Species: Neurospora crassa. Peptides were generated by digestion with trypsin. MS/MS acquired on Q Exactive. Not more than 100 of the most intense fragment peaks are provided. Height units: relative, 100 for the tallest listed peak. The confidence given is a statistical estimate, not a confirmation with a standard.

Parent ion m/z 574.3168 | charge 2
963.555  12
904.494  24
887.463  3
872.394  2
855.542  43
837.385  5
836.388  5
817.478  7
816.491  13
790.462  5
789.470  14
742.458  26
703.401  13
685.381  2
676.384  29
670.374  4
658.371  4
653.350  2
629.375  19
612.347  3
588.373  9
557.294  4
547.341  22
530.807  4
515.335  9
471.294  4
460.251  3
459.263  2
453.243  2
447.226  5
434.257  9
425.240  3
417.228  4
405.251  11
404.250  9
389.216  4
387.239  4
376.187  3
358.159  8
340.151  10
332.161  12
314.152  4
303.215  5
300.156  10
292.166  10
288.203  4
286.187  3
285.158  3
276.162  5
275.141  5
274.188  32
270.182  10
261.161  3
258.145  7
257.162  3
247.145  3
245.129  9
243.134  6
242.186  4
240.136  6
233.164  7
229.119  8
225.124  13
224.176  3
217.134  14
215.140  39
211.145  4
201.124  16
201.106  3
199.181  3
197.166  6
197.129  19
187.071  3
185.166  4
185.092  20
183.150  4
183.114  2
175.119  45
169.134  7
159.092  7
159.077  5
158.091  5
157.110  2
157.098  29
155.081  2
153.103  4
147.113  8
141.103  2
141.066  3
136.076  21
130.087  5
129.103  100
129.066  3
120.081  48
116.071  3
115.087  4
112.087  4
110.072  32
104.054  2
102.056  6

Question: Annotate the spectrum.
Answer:
- 102.056: imm(E)
- 120.081: imm(F)
- 129.103: y1-H2O
- 130.087: y1-NH3
- 147.113: y1
- 157.098: a2
- 185.092: b2
- 258.145: y2-H2O
- 314.152: b3-H2O
- 332.161: b3
- 404.250: y3
- 530.807: y9++
- 588.373: y5
- 703.401: y6
- 816.491: y7
- 963.555: y8

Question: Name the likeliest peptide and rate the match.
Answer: SPFLDALKEK, 0.90
Likely co-fragmented peptide: ELDIELMKR (2+), giving y1 175.119, b2 243.134, y2 303.215, b3 358.159, y3 434.257, y4 547.341, y5 676.384, y6 789.470, y7 904.494